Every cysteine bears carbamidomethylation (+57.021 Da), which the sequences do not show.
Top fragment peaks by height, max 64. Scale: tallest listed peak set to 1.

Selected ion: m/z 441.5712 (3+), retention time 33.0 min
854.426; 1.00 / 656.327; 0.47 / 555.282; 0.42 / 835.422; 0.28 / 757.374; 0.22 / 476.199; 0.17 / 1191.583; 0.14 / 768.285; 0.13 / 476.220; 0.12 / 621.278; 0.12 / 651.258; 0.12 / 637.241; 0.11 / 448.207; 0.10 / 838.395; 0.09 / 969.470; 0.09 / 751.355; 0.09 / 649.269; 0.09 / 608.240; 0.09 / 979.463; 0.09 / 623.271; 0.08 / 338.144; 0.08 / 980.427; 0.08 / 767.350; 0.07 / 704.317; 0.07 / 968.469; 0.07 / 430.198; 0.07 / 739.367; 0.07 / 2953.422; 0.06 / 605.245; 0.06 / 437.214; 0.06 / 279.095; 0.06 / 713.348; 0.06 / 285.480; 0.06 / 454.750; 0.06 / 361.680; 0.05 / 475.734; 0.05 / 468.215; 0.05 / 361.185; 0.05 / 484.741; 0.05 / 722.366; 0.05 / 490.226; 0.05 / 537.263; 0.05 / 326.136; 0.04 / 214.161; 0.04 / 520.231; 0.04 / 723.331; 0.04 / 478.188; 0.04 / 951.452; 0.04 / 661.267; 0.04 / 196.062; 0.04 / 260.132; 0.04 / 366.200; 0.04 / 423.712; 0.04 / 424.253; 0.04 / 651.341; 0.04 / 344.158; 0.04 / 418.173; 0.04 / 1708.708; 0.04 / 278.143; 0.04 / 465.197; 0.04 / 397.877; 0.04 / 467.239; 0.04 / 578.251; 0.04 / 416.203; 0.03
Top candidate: LQINPTTHGWR
Estimated probability: 0.99
Modifications: none | Calculated mass: 1321.6891 Da | Backbone bonds with an ion: 5 of 10 | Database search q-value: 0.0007 | Measured neutral mass: 1321.692 Da | Order taken from the database: L1-I3, H8-R11
Peak identities: y4 (555.28), y4²⁺ (278.14), y5 (656.33), y6 (757.37), y7 (854.43), y8 (968.47), y8²⁺ (484.74), y6-H2O (739.37), y8-NH3 (951.45), y8-H2O²⁺ (475.73), y8-NH3²⁺ (476.22), internal PTTH (437.21)

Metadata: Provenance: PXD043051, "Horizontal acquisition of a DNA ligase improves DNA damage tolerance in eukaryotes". Sample origin: Adineta vaga. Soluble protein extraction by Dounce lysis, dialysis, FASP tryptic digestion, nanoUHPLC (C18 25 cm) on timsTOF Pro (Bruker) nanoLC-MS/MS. Recorded for this sample: material: whole animal soluble protein extract. Protease for the digest: trypsin. The instrument in this experiment was timsTOF Pro.